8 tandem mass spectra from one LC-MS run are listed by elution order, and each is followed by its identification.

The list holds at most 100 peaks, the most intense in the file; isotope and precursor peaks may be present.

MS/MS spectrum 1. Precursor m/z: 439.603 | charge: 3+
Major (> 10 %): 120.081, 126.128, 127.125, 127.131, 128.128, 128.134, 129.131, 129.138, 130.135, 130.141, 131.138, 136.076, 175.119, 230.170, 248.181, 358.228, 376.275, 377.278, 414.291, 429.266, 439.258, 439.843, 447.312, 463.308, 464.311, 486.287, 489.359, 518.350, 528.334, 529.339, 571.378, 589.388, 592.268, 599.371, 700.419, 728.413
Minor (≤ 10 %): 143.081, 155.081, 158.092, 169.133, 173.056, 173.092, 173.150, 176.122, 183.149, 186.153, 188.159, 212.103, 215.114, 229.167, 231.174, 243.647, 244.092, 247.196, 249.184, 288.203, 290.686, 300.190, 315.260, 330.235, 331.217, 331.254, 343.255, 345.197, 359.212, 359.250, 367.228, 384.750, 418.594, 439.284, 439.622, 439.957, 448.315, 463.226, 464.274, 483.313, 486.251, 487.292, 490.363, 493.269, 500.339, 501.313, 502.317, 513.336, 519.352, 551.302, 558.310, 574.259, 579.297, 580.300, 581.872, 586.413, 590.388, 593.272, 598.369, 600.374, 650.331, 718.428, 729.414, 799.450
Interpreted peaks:
m/z 376.275: y1 +K(+229.16)
m/z 447.312: y2 +A
m/z 518.350: y3 +A
m/z 589.388: y4 +A
m/z 718.428: y5 +E
m/z 358.228: b1 +(+229.16)-Q
m/z 429.266: b2 +A
m/z 486.287: b3 +G
m/z 599.371: b4 +L
m/z 728.413: b5 +E
m/z 799.450: b6 +A
m/z 359.250: y1-NH3
m/z 500.339: y3-H2O
m/z 571.378: y4-H2O
m/z 700.419: y5-H2O
m/z 330.235: a1
m/z 143.081: internal-AA
m/z 230.170: cleaved tag
m/z 126.128: reporter ion
m/z 127.125: reporter ion
m/z 127.131: reporter ion
m/z 128.128: reporter ion
m/z 128.134: reporter ion
m/z 129.131: reporter ion
m/z 129.138: reporter ion
m/z 130.135: reporter ion
m/z 130.141: reporter ion
m/z 131.138: reporter ion
m/z 231.174: cleaved tag iso1
m/z 377.278: y1 iso1
m/z 448.315: y2 iso1
m/z 487.292: b3 iso1
m/z 519.352: y3 iso1
m/z 590.388: y4 iso1
m/z 600.374: b4 iso1
m/z 729.414: b5 iso1
Best candidate: (+229.16)-QAGLEAAAK(+229.16), probability 99%
Modified residues: a TMT 6/10/11-plex tag on the N-terminus and a TMT 6/10/11-plex tag on K9
Monoisotopic mass: 1315.7865 Da

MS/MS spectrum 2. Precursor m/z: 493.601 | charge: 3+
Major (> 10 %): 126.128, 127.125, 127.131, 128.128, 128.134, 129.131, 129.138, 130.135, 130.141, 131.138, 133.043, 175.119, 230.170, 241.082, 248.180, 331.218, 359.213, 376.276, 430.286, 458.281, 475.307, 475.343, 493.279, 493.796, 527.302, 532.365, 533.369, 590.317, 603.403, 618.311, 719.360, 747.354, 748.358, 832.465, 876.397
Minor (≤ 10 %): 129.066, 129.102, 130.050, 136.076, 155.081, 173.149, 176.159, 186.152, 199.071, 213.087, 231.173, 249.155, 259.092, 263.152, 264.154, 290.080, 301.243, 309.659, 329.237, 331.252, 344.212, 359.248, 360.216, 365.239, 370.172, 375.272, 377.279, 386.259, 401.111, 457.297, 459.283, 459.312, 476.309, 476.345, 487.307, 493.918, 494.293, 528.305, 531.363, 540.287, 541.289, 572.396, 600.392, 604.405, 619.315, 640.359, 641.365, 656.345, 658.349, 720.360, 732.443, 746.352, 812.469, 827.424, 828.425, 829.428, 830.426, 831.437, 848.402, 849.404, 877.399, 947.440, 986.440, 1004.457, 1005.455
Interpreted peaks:
m/z 376.276: y1 +K(+229.16)
m/z 475.343: y2 +V
m/z 532.365: y3 +G
m/z 603.403: y4 +A
m/z 732.443: y5 +E
m/z 359.213: b1 +(+229.16)-E
m/z 458.281: b2 +V
m/z 618.311: b3 +C(+57.02)
m/z 747.354: b4 +E
m/z 876.397: b5 +E
m/z 947.440: b6 +A
m/z 1004.457: b7 +G
m/z 359.248: y1-NH3
m/z 986.440: b7-H2O
m/z 331.218: a1
m/z 430.286: a2
m/z 590.317: a3
m/z 719.360: a4
m/z 848.402: a5
m/z 129.066: internal-AG
m/z 241.082: internal-EE-H2O
m/z 259.092: internal-EE
m/z 290.080: internal-C(+57.02)E
m/z 133.043: Imm-C(cam)
m/z 230.170: cleaved tag
m/z 126.128: reporter ion
m/z 127.125: reporter ion
m/z 127.131: reporter ion
m/z 128.128: reporter ion
m/z 128.134: reporter ion
m/z 129.131: reporter ion
m/z 129.138: reporter ion
m/z 130.135: reporter ion
m/z 130.141: reporter ion
m/z 131.138: reporter ion
m/z 231.173: cleaved tag iso1
m/z 360.216: b1 iso1
m/z 377.279: y1 iso1
m/z 459.283: b2 iso1
m/z 476.345: y2 iso1
m/z 533.369: y3 iso1
m/z 604.405: y4 iso1
m/z 619.315: b3 iso1
m/z 720.360: a4 iso1
m/z 748.358: b4 iso1
m/z 849.404: a5 iso1
m/z 877.399: b5 iso1
m/z 1005.455: b7 iso1
Best candidate: (+229.16)-EVC(+57.02)EEAGVK(+229.16), probability 99%
Modified residues: a TMT 6/10/11-plex tag on the N-terminus, carbamidomethylation on C3 and a TMT 6/10/11-plex tag on K9
Monoisotopic mass: 1477.7852 Da

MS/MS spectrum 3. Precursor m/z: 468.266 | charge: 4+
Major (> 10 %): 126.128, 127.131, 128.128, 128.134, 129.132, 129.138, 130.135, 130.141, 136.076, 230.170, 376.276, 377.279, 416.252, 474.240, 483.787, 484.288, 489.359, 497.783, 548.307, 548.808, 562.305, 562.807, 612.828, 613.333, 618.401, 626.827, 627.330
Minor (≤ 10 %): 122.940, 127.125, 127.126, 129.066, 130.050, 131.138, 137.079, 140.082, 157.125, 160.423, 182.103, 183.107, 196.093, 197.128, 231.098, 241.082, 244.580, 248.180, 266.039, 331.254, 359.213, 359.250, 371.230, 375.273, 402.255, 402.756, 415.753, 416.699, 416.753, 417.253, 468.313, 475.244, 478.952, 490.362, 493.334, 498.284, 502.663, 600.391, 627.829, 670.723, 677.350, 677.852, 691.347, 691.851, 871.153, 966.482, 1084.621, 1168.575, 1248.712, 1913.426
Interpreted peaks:
m/z 376.276: y1 +K(+229.16)
m/z 489.359: y2 +I
m/z 618.401: y3 +E
m/z 359.213: b1 +(+229.16)-E
m/z 474.240: b2 +D
m/z 416.252: b3(2+) +K(+229.16)
m/z 497.783: b4(2+) +Y
m/z 562.305: b5(2+) +E
m/z 626.827: b6(2+) +E
m/z 691.347: b7(2+) +E
m/z 359.250: y1-NH3
m/z 600.391: y3-H2O
m/z 136.076: Imm-Y
m/z 230.170: cleaved tag
m/z 126.128: reporter ion
m/z 127.125: reporter ion
m/z 127.126: reporter ion
m/z 127.131: reporter ion
m/z 128.128: reporter ion
m/z 128.134: reporter ion
m/z 129.132: reporter ion
m/z 129.138: reporter ion
m/z 130.135: reporter ion
m/z 130.141: reporter ion
m/z 131.138: reporter ion
m/z 137.079: Imm-Y iso1
m/z 377.279: y1 iso1
m/z 416.753: b3(2+) iso1
m/z 417.253: b3(2+) iso2
m/z 475.244: b2 iso1
m/z 490.362: y2 iso1
m/z 498.284: b4(2+) iso1
m/z 562.807: b5(2+) iso1
m/z 627.330: b6(2+) iso1
m/z 627.829: b6(2+) iso2
m/z 691.851: b7(2+) iso1
Best candidate: (+229.16)-EDK(+229.16)YEEEIK(+229.16), probability 99%
Modified residues: a TMT 6/10/11-plex tag on the N-terminus, a TMT 6/10/11-plex tag on K3 and a TMT 6/10/11-plex tag on K9
Monoisotopic mass: 1869.0340 Da

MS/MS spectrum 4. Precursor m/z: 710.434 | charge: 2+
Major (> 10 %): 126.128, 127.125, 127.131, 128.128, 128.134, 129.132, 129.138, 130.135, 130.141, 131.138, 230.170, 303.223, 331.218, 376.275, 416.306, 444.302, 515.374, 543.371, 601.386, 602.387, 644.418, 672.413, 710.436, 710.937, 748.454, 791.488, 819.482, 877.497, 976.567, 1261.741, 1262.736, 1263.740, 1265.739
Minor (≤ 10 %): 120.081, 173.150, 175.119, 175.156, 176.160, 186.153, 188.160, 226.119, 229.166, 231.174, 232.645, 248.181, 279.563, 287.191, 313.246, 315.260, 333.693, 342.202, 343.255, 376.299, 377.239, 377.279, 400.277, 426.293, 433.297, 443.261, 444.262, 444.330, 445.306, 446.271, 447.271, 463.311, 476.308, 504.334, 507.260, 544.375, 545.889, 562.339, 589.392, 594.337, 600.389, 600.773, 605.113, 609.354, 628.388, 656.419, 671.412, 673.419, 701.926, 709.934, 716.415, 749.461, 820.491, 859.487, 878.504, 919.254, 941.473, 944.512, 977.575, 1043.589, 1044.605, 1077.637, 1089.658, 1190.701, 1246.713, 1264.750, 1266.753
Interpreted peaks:
m/z 376.275: y1 +K(+229.16)
m/z 504.334: y2 +Q
m/z 601.386: y3 +P
m/z 748.454: y4 +F
m/z 877.497: y5 +E
m/z 976.567: y6 +V
m/z 1089.658: y7 +L
m/z 331.218: b1 +(+229.16)-T
m/z 444.302: b2 +L
m/z 543.371: b3 +V
m/z 672.413: b4 +E
m/z 819.482: b5 +F
m/z 859.487: y5-H2O
m/z 426.293: b2-H2O
m/z 303.223: a1
m/z 416.306: a2
m/z 515.374: a3
m/z 644.418: a4
m/z 791.488: a5
m/z 701.926: precursor-NH3(2+)
m/z 710.436: precursor(2+)
m/z 226.119: internal-PQ
m/z 342.202: internal-LVE
m/z 120.081: Imm-F
m/z 230.170: cleaved tag
m/z 126.128: reporter ion
m/z 127.125: reporter ion
m/z 127.131: reporter ion
m/z 128.128: reporter ion
m/z 128.134: reporter ion
m/z 129.132: reporter ion
m/z 129.138: reporter ion
m/z 130.135: reporter ion
m/z 130.141: reporter ion
m/z 131.138: reporter ion
m/z 231.174: cleaved tag iso1
m/z 377.279: y1 iso1
m/z 445.306: b2 iso1
m/z 544.375: b3 iso1
m/z 602.387: y3 iso1
m/z 673.419: b4 iso1
m/z 710.937: precursor(2+) iso1
m/z 749.461: y4 iso1
m/z 820.491: b5 iso1
m/z 878.504: y5 iso1
m/z 977.575: y6 iso1
Best candidate: (+229.16)-TLVEFPQK(+229.16), probability 99%
Modified residues: a TMT 6/10/11-plex tag on the N-terminus and a TMT 6/10/11-plex tag on K8
Monoisotopic mass: 1418.8539 Da

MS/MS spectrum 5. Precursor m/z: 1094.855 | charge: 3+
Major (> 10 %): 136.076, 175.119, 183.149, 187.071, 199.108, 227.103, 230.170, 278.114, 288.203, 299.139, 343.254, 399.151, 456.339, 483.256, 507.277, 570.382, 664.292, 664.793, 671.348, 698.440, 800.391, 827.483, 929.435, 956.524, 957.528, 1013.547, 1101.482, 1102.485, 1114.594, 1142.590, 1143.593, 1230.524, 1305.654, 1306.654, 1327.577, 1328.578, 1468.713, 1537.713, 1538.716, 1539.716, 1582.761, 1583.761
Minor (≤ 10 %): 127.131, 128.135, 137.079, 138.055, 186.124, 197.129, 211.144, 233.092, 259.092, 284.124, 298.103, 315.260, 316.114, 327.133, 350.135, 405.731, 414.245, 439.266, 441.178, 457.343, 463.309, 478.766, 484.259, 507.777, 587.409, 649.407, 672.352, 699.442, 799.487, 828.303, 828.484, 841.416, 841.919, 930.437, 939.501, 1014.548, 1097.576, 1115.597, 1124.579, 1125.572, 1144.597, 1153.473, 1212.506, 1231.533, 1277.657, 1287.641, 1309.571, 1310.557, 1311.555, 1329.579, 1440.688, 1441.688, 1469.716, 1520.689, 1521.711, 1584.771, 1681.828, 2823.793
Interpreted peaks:
m/z 175.119: y1 +R
m/z 288.203: y2 +L
m/z 343.254: b1 +(+229.16)-L
m/z 456.339: b2 +L
m/z 570.382: b3 +N
m/z 698.440: b4 +Q
m/z 827.483: b5 +E
m/z 956.524: b6 +E
m/z 1013.547: b7 +G
m/z 1142.590: b8 +E
m/z 1305.654: b9 +Y
m/z 1468.713: b10 +Y
m/z 1582.761: b11 +N
m/z 1681.828: b12 +V
m/z 671.348: y6-CH4SO
m/z 800.391: y7-CH4SO
m/z 929.435: y8-CH4SO
m/z 1101.482: y10-CH4SO
m/z 1230.524: y11-CH4SO
m/z 1327.577: y12-CH4SO
m/z 1537.713: y14-CH4SO
m/z 939.501: b6-NH3
m/z 1124.579: b8-H2O
m/z 1287.641: b9-H2O
m/z 315.260: a1
m/z 799.487: a5
m/z 1114.594: a8
m/z 1277.657: a9
m/z 183.149: internal-PI-CO
m/z 187.071: internal-EG
m/z 197.129: internal-VP
m/z 199.108: internal-PE-CO
m/z 211.144: internal-PI
m/z 227.103: internal-PE
m/z 259.092: internal-EE
m/z 278.114: internal-YN
m/z 284.124: internal-PEG
m/z 298.103: internal-EEG-H2O
m/z 299.139: internal-YY-CO
m/z 316.114: internal-EEG
m/z 327.133: internal-YY
m/z 350.135: internal-GEY
m/z 399.151: internal-PEGD
m/z 441.178: internal-YYN
m/z 136.076: Imm-Y
m/z 230.170: cleaved tag
m/z 127.131: reporter ion
m/z 128.135: reporter ion
m/z 137.079: Imm-Y iso1
m/z 457.343: b2 iso1
m/z 672.352: y6-CH4SO iso1
m/z 699.442: b4 iso1
m/z 828.484: b5 iso1
m/z 930.437: y8-CH4SO iso1
m/z 957.528: b6 iso1
m/z 1014.548: b7 iso1
m/z 1102.485: y10-CH4SO iso1
m/z 1115.597: a8 iso1
m/z 1143.593: b8 iso1
m/z 1144.597: b8 iso2
m/z 1231.533: y11-CH4SO iso1
m/z 1306.654: b9 iso1
m/z 1328.578: y12-CH4SO iso1
m/z 1329.579: y12-CH4SO iso2
m/z 1469.716: b10 iso1
m/z 1538.716: y14-CH4SO iso1
m/z 1539.716: y14-CH4SO iso2
m/z 1583.761: b11 iso1
m/z 1584.771: b11 iso2
Best candidate: (+229.16)-LLNQEEGEYYNVPIPEGDEEGNM(+15.99)ELR, probability 90%
Modified residues: a TMT 6/10/11-plex tag on the N-terminus and oxidation on M23
Monoisotopic mass: 3281.5237 Da

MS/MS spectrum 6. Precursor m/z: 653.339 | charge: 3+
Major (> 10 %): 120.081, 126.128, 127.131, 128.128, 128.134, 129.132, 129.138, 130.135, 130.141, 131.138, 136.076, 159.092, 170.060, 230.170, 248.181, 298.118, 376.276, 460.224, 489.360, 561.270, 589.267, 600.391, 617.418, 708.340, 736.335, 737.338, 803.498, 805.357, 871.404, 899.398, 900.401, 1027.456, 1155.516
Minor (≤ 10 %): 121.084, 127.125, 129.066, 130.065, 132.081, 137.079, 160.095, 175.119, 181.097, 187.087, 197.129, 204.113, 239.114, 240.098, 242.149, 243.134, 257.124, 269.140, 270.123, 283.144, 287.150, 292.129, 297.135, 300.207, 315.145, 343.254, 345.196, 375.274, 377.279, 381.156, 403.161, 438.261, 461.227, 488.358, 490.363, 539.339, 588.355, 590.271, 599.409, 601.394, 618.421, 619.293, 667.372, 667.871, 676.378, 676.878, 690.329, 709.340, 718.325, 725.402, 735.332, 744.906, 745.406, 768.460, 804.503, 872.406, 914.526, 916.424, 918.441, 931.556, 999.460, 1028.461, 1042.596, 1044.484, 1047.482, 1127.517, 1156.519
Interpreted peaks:
m/z 376.276: y1 +K(+229.16)
m/z 489.360: y2 +L
m/z 617.418: y3 +Q
m/z 803.498: y4 +W
m/z 931.556: y5 +Q
m/z 345.196: b1 +(+229.16)-D
m/z 460.224: b2 +D
m/z 589.267: b3 +E
m/z 736.335: b4 +F
m/z 899.398: b5 +Y
m/z 1027.456: b6 +Q
m/z 1155.516: b7 +Q
m/z 599.409: y3-H2O
m/z 600.391: y3-NH3
m/z 914.526: y5-NH3
m/z 1042.596: y6-NH3
m/z 718.325: b4-H2O
m/z 561.270: a3
m/z 708.340: a4
m/z 871.404: a5
m/z 999.460: a6
m/z 1127.517: a7
m/z 242.149: internal-QL
m/z 257.124: internal-QQ
m/z 287.150: internal-QW-CO
m/z 292.129: internal-YQ
m/z 315.145: internal-QW
m/z 120.081: Imm-F
m/z 136.076: Imm-Y
m/z 159.092: Imm-W
m/z 230.170: cleaved tag
m/z 126.128: reporter ion
m/z 127.125: reporter ion
m/z 127.131: reporter ion
m/z 128.128: reporter ion
m/z 128.134: reporter ion
m/z 129.132: reporter ion
m/z 129.138: reporter ion
m/z 130.135: reporter ion
m/z 130.141: reporter ion
m/z 131.138: reporter ion
m/z 121.084: Imm-F iso1
m/z 137.079: Imm-Y iso1
m/z 160.095: Imm-W iso1
m/z 377.279: y1 iso1
m/z 461.227: b2 iso1
m/z 490.363: y2 iso1
m/z 590.271: b3 iso1
m/z 601.394: y3-NH3 iso1
m/z 618.421: y3 iso1
m/z 709.340: a4 iso1
m/z 737.338: b4 iso1
m/z 804.503: y4 iso1
m/z 872.406: a5 iso1
m/z 900.401: b5 iso1
m/z 1028.461: b6 iso1
m/z 1156.519: b7 iso1
Best candidate: (+229.16)-DDEFYQQWQLK(+229.16), probability 99%
Modified residues: a TMT 6/10/11-plex tag on the N-terminus and a TMT 6/10/11-plex tag on K11
Monoisotopic mass: 1956.9987 Da

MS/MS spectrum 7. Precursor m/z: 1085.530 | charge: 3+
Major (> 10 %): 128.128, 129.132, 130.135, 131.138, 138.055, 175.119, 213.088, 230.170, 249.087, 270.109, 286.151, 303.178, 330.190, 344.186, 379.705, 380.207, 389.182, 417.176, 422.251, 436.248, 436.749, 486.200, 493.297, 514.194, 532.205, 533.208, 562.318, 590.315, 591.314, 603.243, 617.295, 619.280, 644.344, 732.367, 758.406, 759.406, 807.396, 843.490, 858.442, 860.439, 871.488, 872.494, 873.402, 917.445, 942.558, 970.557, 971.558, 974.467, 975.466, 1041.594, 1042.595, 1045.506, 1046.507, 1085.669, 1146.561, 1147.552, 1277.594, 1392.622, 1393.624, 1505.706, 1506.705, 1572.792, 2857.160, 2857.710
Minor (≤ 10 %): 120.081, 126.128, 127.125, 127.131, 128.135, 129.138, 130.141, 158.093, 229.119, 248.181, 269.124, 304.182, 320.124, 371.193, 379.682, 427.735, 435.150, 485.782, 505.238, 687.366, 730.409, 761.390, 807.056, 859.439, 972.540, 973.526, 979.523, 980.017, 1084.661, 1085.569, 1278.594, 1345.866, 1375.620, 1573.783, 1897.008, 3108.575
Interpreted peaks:
m/z 175.119: y1 +R
m/z 303.178: y2 +Q
m/z 505.238: y4 +SD
m/z 619.280: y5 +N
m/z 732.367: y6 +I
m/z 917.445: y8 +GQ
m/z 974.467: y9 +G
m/z 1045.506: y10 +A
m/z 1146.561: y11 +T
m/z 1277.594: y12 +M
m/z 1392.622: y13 +D
m/z 1505.706: y14 +I
m/z 158.093: y1-NH3
m/z 286.151: y2-NH3
m/z 590.315: b3-CH4SO
m/z 687.366: b4-CH4SO
m/z 758.406: b5-CH4SO
m/z 871.488: b6-CH4SO
m/z 970.557: b7-CH4SO
m/z 1041.594: b8-CH4SO
m/z 1572.792: b13-CH4SO
m/z 270.109: internal-PDG
m/z 320.124: internal-DGF
m/z 417.176: internal-PDGF
m/z 435.150: internal-DGFD
m/z 532.205: internal-PDGFD
m/z 120.081: Imm-F
m/z 230.170: cleaved tag
m/z 126.128: reporter ion
m/z 127.125: reporter ion
m/z 127.131: reporter ion
m/z 128.128: reporter ion
m/z 128.135: reporter ion
m/z 129.132: reporter ion
m/z 129.138: reporter ion
m/z 130.135: reporter ion
m/z 130.141: reporter ion
m/z 131.138: reporter ion
m/z 304.182: y2 iso1
m/z 533.208: internal-PDGFD iso1
m/z 591.314: b3-CH4SO iso1
m/z 759.406: b5-CH4SO iso1
m/z 872.494: b6-CH4SO iso1
m/z 971.558: b7-CH4SO iso1
m/z 975.466: y9 iso1
m/z 1042.595: b8-CH4SO iso1
m/z 1046.507: y10 iso1
m/z 1278.594: y12 iso1
m/z 1393.624: y13 iso1
m/z 1506.705: y14 iso1
m/z 1573.783: b13-CH4SO iso1
Best candidate: (+229.16)-YM(+15.99)NPAIVAPDGFDIIDMTAGGQINSDQR, probability 90%
Modified residues: a TMT 6/10/11-plex tag on the N-terminus and oxidation on M2
Monoisotopic mass: 3253.5587 Da

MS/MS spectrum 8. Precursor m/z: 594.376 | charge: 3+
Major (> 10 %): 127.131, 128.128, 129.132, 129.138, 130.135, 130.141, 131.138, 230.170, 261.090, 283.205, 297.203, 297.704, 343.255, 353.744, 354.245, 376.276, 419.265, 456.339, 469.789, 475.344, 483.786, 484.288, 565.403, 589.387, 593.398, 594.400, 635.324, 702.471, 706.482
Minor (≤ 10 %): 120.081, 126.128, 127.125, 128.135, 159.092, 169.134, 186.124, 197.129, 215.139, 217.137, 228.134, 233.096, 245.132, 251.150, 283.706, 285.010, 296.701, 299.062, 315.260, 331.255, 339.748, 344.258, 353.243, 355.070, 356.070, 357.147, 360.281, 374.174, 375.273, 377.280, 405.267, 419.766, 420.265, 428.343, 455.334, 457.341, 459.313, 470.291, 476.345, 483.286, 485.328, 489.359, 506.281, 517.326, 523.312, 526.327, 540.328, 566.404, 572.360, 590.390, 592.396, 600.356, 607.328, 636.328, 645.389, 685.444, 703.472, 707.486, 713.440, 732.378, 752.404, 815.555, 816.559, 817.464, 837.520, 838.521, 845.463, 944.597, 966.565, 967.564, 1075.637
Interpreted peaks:
m/z 376.276: y1 +K(+229.16)
m/z 475.344: y2 +V
m/z 589.387: y3 +N
m/z 702.471: y4 +L
m/z 815.555: y5 +I
m/z 944.597: y6 +E
m/z 1075.637: y7 +M
m/z 343.255: b1 +(+229.16)-L
m/z 456.339: b2 +L
m/z 297.203: b3(2+) +H
m/z 706.482: b4 +L
m/z 353.744: b4(2+)
m/z 837.520: b5 +M
m/z 419.265: b5(2+)
m/z 966.565: b6 +E
m/z 483.786: b6(2+)
m/z 540.328: b7(2+) +I
m/z 572.360: y3-NH3
m/z 685.444: y4-NH3
m/z 315.260: a1
m/z 428.343: a2
m/z 565.403: a3
m/z 217.137: internal-LM-CO
m/z 228.134: internal-LN
m/z 233.096: internal-ME-CO
m/z 245.132: internal-LM
m/z 251.150: internal-LH
m/z 261.090: internal-ME
m/z 374.174: internal-LME
m/z 230.170: cleaved tag
m/z 126.128: reporter ion
m/z 127.125: reporter ion
m/z 127.131: reporter ion
m/z 128.128: reporter ion
m/z 128.135: reporter ion
m/z 129.132: reporter ion
m/z 129.138: reporter ion
m/z 130.135: reporter ion
m/z 130.141: reporter ion
m/z 131.138: reporter ion
m/z 297.704: b3(2+) iso1
m/z 344.258: b1 iso1
m/z 354.245: b4(2+) iso1
m/z 377.280: y1 iso1
m/z 419.766: b5(2+) iso1
m/z 420.265: b5(2+) iso2
m/z 457.341: b2 iso1
m/z 476.345: y2 iso1
m/z 484.288: b6(2+) iso1
m/z 566.404: a3 iso1
m/z 590.390: y3 iso1
m/z 703.472: y4 iso1
m/z 707.486: b4 iso1
m/z 816.559: y5 iso1
m/z 838.521: b5 iso1
m/z 967.564: b6 iso1
Best candidate: (+229.16)-LLHLMEILNVK(+229.16), probability 99%
Modified residues: a TMT 6/10/11-plex tag on the N-terminus and a TMT 6/10/11-plex tag on K11
Monoisotopic mass: 1780.1050 Da

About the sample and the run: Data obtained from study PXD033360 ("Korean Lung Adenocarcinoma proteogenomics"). The biological material was derived from Homo sapiens. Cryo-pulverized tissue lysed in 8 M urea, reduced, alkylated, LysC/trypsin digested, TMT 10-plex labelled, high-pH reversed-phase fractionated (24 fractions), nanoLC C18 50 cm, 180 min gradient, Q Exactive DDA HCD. Proteins were digested with trypsin. These are HCD spectra acquired on Q Exactive.